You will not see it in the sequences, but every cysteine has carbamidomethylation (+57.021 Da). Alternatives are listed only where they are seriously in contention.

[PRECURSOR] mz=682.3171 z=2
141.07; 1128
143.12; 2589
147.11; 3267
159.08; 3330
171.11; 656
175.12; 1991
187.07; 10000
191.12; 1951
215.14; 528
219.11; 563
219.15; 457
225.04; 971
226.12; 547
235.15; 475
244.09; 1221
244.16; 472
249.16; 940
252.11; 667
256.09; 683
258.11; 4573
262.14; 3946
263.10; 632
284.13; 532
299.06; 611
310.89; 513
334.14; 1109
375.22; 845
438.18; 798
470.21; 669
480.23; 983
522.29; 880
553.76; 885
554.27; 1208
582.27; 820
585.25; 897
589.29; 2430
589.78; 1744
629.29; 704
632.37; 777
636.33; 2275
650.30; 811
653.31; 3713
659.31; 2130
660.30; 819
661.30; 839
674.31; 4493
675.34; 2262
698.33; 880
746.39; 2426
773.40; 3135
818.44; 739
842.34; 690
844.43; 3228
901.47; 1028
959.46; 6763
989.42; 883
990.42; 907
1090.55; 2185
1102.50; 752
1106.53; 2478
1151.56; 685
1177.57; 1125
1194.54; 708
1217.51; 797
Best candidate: GEAFDAHNFLDK
Confidence: confident, 99%
Modified residues: none
Formula: C61H86N16O20
Calculated monoisotopic mass: 1362.6204 Da
Share of listed intensity explained: 59%
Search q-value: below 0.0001
Protein: UDP-N-acetylmuramoyl-tripeptide--D-alanyl-D-alanine ligase (murF, A0A1Z3N5B3)
Residues: 46-57
Measured neutral mass: 1362.620 Da
Stretches of unproven order: G1-E2
Fragment assignments: 147.11 y1, 159.08 a2, 187.07 b2, 191.12 int(AF-CO), 219.11 int(AF), 252.11 int(HN), 258.11 b3, 262.14 y2, 263.10 int(FD), 334.14 int(AFD), 375.22 y3, 438.18 int(DAHN), 470.21 int(AHNF), 480.23 y8(2+), 522.29 y4, 553.76 y9(2+), 554.27 y9(2+) M+1, 589.29 y10(2+), 636.33 y5, 773.40 y6, 842.34 b8, 844.43 y7, 959.46 y8, 989.42 b9, 990.42 b9 M+1, 1102.50 b10, 1106.53 y9, 1177.57 y10, 1217.51 b11

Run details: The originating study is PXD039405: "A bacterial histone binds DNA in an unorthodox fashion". Experimental condition: organism: Bdellovibrio bacteriovorus; material: cells; extract: whole cell extract; method: Q Exactive, HCD, 120 min gradient. Protease used: trypsin. Peptides were fragmented with HCD.